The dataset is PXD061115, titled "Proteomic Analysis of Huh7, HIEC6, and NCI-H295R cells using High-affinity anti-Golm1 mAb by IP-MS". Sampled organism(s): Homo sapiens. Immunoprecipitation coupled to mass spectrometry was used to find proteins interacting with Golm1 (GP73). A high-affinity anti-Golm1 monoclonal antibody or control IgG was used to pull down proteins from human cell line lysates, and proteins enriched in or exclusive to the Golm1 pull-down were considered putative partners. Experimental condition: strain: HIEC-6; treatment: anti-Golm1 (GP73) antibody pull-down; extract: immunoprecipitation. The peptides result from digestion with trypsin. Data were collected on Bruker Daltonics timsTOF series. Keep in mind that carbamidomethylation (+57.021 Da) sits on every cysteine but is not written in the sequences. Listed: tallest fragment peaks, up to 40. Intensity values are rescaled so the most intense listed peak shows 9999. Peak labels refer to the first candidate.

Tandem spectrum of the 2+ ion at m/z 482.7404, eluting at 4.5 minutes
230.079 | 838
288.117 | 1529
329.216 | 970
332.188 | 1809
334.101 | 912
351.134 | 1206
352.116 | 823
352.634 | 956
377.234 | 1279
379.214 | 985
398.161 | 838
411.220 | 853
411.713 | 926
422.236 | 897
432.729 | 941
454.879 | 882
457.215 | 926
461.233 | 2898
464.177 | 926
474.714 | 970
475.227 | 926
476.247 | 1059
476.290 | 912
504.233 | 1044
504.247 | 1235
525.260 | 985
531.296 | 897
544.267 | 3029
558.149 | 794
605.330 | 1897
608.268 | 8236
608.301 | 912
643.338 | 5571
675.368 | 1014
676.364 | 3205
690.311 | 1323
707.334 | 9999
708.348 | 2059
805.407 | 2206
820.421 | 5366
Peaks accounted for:
707.334: y(6)
608.268: y(5)
643.338: y(6)-CH4SO
820.421: y(7)
544.267: y(5)-CH4SO
461.233: y(4)
332.188: y(3)
690.311: b(7)
504.247: b(5)
Best match: GSLVM(ox)EGQK (prob. 99%)
PTMs: oxidation on M5
Formula: C39H69N11O15S
Calculated monoisotopic mass: 963.4695 Da
Precursor error: -3.4 ppm
Intensity explained: 53%
Stretches of unproven order: G1-S2, Q8-K9